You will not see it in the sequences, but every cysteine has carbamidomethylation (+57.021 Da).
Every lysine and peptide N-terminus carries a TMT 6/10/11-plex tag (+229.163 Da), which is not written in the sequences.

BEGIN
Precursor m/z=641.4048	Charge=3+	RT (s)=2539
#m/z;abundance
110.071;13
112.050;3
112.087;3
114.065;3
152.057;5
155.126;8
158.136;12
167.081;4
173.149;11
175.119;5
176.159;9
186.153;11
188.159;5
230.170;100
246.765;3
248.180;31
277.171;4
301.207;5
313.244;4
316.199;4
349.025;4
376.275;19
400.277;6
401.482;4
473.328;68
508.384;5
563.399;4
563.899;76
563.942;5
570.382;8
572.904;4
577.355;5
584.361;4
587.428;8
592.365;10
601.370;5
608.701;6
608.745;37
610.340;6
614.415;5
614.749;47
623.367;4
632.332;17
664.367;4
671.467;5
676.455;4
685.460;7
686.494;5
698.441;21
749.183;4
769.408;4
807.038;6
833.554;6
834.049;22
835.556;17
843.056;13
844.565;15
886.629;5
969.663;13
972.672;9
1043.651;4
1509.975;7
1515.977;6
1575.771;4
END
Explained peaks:
230.170 intact tag
563.899 b4-H3PO4^2+
473.328 y2
608.745 parent-H3PO4^3+
698.441 y4
376.275 y1
587.428 b1
610.340 y6-NH3^2+
686.494 b2
584.361 y3-NH3
676.455 b6-H3PO4^2+
Candidate peptides:
1) KVKT(+79.97)PQPK | confident
Calculated monoisotopic mass: 1921.1937 Da; Matched intensity: 45%; Backbone bonds with an ion: 5 of 7; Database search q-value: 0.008; From protein: Histone H1.3 (H1-3, P16402); Taxon: Homo sapiens; Neutral mass: 1921.193 Da; Order not fixed by the main ion series: K3-T4, P5-Q6

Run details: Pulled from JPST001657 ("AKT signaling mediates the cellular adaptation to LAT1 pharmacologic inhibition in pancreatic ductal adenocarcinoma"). Sampled organism(s): Homo sapiens. Proteins were subjected to digestion with trypsin. The instrument in this experiment was Q Exactive.